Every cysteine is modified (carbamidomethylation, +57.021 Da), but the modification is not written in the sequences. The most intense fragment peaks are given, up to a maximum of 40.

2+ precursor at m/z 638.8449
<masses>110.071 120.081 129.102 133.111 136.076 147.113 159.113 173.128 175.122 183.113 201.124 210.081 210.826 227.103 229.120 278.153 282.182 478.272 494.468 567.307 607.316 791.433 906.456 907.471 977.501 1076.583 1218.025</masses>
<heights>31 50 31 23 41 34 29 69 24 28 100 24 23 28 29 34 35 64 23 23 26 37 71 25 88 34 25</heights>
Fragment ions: {"b2": 201.12, "y9": 977.50, "y8": 906.46, "a2": 173.13, "y4": 478.27, "y7": 791.43, "b3-18": 282.18, "y10": 1076.58, "y1": 147.11, "y2": 278.15, "y1-18": 129.10, "int DL": 229.12, "b2-18": 183.11, "y5": 607.32}
Possible identities:
* LSVADLAESIMK (confidence 99%)
Mods: none
Elemental formula: C55H97N13O19S
Intensity explained: 65%
Bond coverage: 8 of 11
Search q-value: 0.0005
From protein: L-lactate dehydrogenase A chain (LDHA, P00338)
Location: 254-265

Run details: The sample comes from Homo sapiens. Immunoprecipitation with anti-THP+EHP antibody; urea denaturation, TCEP reduction, chloroacetamide alkylation, PNGase F deglycosylation, trypsin/LysC or chymotrypsin digestion, C18 cleanup; Orbitrap Fusion Lumos (CID or EThcD) or Exploris 480 with FAIMS. The sample: material: urine; method: Orbitrap Exploris 480, FAIMS 3 compensation voltages, 180 min gradient. Cleaved with trypsin. Fragmentation = HCD.